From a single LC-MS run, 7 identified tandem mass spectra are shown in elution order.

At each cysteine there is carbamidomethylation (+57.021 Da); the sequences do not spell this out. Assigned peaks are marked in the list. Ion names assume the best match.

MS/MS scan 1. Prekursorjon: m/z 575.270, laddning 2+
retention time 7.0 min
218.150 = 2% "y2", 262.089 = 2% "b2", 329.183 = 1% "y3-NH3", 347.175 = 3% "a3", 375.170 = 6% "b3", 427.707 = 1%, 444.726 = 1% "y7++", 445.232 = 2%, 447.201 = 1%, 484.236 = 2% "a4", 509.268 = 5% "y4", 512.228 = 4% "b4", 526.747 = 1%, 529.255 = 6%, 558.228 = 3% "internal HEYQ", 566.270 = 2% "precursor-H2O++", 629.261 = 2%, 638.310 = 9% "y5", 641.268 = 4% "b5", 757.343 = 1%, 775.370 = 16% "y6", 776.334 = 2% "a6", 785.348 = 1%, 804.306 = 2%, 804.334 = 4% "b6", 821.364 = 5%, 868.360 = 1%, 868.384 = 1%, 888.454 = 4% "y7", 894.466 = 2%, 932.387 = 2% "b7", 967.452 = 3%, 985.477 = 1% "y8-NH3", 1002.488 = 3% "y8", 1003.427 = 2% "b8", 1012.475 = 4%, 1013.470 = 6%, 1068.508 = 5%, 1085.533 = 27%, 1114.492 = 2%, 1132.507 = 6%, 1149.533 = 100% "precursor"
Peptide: M(+15.99)NIHEYQAK
Reliability: 99%
Monoisotopic mass: 1148.5284 Da
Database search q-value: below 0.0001
Organism: Akkermansia muciniphila
Order not fixed by the main ion series: none

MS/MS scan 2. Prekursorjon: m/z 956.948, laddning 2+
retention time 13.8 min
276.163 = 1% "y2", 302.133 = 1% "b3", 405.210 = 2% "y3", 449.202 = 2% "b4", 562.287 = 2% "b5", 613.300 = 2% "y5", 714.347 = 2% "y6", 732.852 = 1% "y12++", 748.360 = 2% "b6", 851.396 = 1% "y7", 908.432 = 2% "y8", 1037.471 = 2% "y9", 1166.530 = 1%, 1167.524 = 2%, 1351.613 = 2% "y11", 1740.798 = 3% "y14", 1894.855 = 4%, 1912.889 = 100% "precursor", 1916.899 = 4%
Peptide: TAEFLWQEGHTAHETR
Reliability: 99%
Monoisotopic mass: 1911.8864 Da
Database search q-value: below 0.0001
Organism: Akkermansia muciniphila
Order not fixed by the main ion series: T1-A2, A12-H13, T15-R16

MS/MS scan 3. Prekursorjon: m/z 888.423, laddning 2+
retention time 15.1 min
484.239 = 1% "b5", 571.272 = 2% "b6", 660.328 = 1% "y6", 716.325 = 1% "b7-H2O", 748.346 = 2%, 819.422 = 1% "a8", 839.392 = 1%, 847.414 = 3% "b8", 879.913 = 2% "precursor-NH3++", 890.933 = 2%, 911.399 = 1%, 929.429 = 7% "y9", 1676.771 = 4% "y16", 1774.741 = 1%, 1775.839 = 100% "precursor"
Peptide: VPGTESYLPGDINNDGK
Reliability: 90%
Monoisotopic mass: 1774.8374 Da
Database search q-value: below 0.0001
Organism: Akkermansia muciniphila
Order not fixed by the main ion series: P2-E5, Y7-L8, P9-D11, I12-K17

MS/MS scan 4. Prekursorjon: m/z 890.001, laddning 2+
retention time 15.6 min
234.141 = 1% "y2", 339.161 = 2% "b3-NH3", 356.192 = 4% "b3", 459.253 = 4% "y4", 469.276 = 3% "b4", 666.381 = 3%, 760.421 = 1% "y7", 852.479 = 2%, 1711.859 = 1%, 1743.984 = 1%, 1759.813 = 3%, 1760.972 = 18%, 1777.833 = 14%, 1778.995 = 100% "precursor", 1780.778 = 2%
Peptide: QQVIPLKPDSLTPQSK
Reliability: 90%
Monoisotopic mass: 1777.9938 Da
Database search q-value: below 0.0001
Organism: Akkermansia muciniphila
Order not fixed by the main ion series: Q1-V3, P5-D9, S10-T12, P13-Q14, S15-K16

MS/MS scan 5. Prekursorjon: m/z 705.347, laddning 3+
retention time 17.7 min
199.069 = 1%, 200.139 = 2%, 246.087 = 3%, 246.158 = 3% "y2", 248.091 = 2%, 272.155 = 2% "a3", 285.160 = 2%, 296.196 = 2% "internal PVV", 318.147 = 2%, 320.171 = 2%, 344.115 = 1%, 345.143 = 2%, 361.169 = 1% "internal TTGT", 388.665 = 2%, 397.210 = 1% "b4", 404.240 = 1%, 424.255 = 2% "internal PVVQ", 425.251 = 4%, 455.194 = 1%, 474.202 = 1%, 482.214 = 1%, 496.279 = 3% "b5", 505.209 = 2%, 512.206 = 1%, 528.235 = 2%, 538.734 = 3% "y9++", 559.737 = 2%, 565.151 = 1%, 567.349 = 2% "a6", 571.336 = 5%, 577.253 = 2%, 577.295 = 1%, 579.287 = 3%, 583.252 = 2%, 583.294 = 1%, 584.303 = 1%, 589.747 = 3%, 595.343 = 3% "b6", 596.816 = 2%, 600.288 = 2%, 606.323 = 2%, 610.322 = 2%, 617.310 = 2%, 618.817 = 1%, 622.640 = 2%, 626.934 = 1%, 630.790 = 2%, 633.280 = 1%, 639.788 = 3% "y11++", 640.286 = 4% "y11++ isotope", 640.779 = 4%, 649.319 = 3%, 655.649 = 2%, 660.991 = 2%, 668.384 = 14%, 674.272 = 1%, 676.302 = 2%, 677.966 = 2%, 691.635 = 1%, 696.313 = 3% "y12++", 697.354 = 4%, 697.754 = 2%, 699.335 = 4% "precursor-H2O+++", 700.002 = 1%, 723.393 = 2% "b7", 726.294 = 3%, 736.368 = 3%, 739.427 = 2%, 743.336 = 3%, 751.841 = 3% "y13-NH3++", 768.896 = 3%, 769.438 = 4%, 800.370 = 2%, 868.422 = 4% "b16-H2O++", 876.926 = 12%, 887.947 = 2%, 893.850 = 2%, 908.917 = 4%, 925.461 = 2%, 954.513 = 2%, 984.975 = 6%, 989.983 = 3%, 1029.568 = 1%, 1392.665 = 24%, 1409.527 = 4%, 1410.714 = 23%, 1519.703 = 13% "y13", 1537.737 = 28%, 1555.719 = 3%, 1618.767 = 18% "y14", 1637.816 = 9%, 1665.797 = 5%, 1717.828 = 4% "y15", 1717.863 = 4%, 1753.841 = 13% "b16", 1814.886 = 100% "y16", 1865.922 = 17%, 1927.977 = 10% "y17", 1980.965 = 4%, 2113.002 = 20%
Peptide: ADIPVVQITTGTM(+15.99)CHLDAR
Reliability: 99%
Monoisotopic mass: 2113.0296 Da
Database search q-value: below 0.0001
Organism: Akkermansia muciniphila
Order not fixed by the main ion series: A1-D2, G11-L16, A18-R19

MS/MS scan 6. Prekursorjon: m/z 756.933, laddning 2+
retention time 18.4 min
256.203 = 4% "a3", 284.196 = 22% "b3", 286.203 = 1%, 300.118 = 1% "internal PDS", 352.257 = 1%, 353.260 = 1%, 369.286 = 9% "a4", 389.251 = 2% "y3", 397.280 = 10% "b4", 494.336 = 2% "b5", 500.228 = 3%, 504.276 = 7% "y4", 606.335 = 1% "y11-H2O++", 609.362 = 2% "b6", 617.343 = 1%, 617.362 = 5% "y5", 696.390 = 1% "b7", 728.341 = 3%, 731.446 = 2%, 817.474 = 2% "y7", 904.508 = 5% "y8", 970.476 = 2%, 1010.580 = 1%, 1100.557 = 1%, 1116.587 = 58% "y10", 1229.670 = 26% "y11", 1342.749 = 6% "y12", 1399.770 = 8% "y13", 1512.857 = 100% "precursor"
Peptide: LGILPDSSLIDNKK
Reliability: 99%
Monoisotopic mass: 1511.8559 Da
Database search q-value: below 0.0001
Organism: Akkermansia muciniphila
Order not fixed by the main ion series: S8-L9, N12-K14

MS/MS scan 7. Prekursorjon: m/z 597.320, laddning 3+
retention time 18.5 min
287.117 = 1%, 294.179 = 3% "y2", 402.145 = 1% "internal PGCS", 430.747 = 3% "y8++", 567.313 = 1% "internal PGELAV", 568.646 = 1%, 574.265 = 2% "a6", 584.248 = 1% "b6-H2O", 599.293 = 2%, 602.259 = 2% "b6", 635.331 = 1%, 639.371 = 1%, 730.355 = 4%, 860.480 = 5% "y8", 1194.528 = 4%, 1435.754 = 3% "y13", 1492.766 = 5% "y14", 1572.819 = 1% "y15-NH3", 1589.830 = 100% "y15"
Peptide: SLPGCSSLKPGELAVFK
Reliability: 90%
Monoisotopic mass: 1788.9444 Da
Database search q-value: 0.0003
Organism: Akkermansia muciniphila
Order not fixed by the main ion series: S1-L2, C5-S6, S7-K9, P10-V15, F16-K17

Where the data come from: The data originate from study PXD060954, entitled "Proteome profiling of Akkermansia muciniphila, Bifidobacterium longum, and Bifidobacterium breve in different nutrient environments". Sample: Akkermansia muciniphila ATCC BAA-835. The sample: strain: ATCC BAA-835; treatment: monoculture; medium: BHI base medium; material: cell pellet; time: 24 h. Protein cleavage by trypsin. Instrument used: timsTOF Pro.